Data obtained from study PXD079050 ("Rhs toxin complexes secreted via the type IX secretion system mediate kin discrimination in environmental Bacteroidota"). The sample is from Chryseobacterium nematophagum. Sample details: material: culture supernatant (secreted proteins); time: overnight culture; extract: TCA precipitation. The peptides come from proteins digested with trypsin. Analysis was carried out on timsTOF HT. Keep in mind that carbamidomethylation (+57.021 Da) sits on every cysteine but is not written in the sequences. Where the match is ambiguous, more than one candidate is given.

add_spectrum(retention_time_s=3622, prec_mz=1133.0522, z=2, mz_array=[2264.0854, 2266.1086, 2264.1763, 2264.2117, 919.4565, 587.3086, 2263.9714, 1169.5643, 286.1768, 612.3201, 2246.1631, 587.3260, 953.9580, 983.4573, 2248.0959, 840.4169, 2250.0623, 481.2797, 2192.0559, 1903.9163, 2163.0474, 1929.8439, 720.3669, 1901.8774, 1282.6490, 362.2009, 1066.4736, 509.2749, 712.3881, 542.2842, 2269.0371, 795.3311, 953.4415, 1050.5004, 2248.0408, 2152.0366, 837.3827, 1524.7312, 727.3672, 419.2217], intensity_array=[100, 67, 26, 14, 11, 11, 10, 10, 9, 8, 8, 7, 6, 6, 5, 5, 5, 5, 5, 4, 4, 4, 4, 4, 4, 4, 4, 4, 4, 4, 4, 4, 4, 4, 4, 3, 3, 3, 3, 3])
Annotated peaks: 362.2009: y3 | 419.2217: y4 | 587.3086: y6 | 919.4565: y9 | 983.4573: b9 | 1050.5004: y20-H2O(2+) | 1169.5643: y11 | 1282.6490: y12 | 1903.9163: b18
Match: FSQSDYAALLSYAFNPAGNTK
Reliability: 90%
Explained intensity: 14%
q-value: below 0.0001
Taxon: Chryseobacterium nematophagum
Measured neutral mass: 2264.090 Da
Stretches of unproven order: F1-L9, S11-Y12, A13-N15, P16-A17, N19-K21